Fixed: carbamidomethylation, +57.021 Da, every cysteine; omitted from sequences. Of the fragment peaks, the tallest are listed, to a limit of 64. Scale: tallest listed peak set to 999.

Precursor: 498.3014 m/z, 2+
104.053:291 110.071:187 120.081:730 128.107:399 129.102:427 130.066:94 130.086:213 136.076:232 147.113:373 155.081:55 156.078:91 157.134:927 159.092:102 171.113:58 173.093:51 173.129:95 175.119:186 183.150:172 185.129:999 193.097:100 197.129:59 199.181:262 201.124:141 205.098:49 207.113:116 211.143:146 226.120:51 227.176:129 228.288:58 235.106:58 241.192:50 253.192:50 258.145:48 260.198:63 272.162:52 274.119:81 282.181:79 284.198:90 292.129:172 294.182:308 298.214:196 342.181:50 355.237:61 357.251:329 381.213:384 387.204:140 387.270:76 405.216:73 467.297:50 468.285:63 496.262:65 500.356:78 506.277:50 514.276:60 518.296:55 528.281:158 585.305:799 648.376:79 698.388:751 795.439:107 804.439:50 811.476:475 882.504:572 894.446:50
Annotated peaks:
ion	m/z
y1	147.113
y2	294.182
y3	381.213
y4	528.281
y5	585.305
y6	698.388
y7	811.476
y8	882.504
b2	185.129
b3	298.214
y1-H2O	129.102
y1-NH3	130.086
a2	157.134
LG internal	171.113
IL-CO internal	199.181
GF internal	205.098
IL internal	227.176
GFS-H2O internal	274.119
ILG internal	284.198
GFS internal	292.129
AILG internal	355.237
LGFS internal	405.216
imm(F)	120.081
Likeliest peptide: IAILGFSFK
Reliability: almost certain
Chemical formula: C50H78N10O11
Theoretical neutral mass: 994.5852 Da
Mass error: +3.1 ppm
Matched intensity: 66%
Protein: UDP-glucose 6-dehydrogenase (101740272, A0A8R2AJW8)
Position in protein: 330-338
Protein's organism: Bombyx mori

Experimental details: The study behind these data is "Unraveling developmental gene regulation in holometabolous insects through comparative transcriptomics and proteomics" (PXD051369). Source species: Bombyx mori. Developmental time course of the silkworm Bombyx mori covering egg, larval, pupal and adult stages, profiled by paired proteomics and 3' RNA-seq from the same whole-animal samples. Five pooled replicates per timepoint were measured by label-free single-shot proteomics to characterise stage-specific protein dynamics and compare them with transcripts and with Drosophila melanogaster. Conditions of this sample: material: whole animal; time: egg, freshly laid (white); stage: egg. Digest: trypsin. The instrument was Orbitrap Exploris 480, and the fragmentation method was HCD.